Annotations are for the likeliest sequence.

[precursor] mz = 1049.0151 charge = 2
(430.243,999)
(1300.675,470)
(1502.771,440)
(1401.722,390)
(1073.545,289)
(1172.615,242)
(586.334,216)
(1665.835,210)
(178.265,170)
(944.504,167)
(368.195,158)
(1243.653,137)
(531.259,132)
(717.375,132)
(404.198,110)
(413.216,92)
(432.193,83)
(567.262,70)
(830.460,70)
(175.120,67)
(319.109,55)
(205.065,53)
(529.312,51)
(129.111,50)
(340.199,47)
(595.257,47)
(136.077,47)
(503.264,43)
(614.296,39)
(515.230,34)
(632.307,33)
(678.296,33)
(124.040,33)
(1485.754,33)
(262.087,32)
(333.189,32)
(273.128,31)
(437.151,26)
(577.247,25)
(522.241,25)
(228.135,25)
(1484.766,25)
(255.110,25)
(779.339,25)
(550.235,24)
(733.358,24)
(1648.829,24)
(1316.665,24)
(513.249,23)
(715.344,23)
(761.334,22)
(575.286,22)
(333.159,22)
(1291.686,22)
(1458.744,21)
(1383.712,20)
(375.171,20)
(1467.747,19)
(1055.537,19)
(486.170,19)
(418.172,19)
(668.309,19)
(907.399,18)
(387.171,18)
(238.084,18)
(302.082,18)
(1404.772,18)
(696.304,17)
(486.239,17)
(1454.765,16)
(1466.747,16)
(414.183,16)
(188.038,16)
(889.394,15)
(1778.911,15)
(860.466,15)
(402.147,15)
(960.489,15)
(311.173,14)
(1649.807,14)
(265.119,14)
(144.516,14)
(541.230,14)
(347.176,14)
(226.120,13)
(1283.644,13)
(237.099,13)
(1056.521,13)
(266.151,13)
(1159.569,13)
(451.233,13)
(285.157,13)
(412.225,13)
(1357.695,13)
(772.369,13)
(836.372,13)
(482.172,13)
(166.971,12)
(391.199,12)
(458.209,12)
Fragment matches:
175.12	y(1) +R
333.19	y(3) +GT
430.24	y(4) +P
529.31	y(5) +V
586.33	y(6) +G
717.38	y(7) +M
830.46	y(8) +L
944.50	y(9) +N
1073.55	y(10) +E
1172.62	y(11) +V
1243.65	y(12) +A
1300.68	y(13) +G
1401.72	y(14) +T
1502.77	y(15) +T
1665.84	y(16) +Y
1778.91	y(17) +L
205.07	b(2) +GM(ox)
262.09	b(3) +G
319.11	b(4) +G
432.19	b(5) +L
595.26	b(6) +Y
696.30	b(7) +T
413.22	y(4)-NH3
1055.54	y(10)-H2O
1056.52	y(10)-NH3
1283.64	y(13)-NH3
1383.71	y(14)-H2O
1484.77	y(15)-H2O
1485.75	y(15)-NH3
255.11	b(4)-CH4SO
368.20	b(5)-CH4SO
414.18	b(5)-H2O
531.26	b(6)-CH4SO
577.25	b(6)-H2O
632.31	b(7)-CH4SO
678.30	b(7)-H2O
733.36	b(8)-CH4SO
779.34	b(8)-H2O
836.37	b(9)-H2O
907.40	b(10)-H2O
960.49	b(11)-CH4SO
404.20	a(5)
567.26	a(6)
668.31	a(7)
228.14	NL internal
265.12	YT internal
311.17	GVPG internal
375.17	M(ox)GGL internal
391.20	GGLY internal
136.08	Imm-Y
Best candidate: GM(ox)GGLYTTGAVENLMGVPGTR - high
Modifications: oxidation on M2
Error: +6.0 ppm
Backbone bonds with an ion: 18 of 20
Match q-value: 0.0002
Protein's organism: Rhizobium etli

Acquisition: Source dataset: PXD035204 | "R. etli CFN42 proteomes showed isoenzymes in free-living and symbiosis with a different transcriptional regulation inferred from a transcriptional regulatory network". The sample was taken from Rhizobium etli CFN 42. Conditions of this sample: strain: CFN42; material: bacteroids from root nodules; setting: symbiosis with Phaseolus vulgaris; time: 18 days post-inoculation. Enzymatic digestion was performed using trypsin. Which instrument and fragmentation? LTQ and HCD.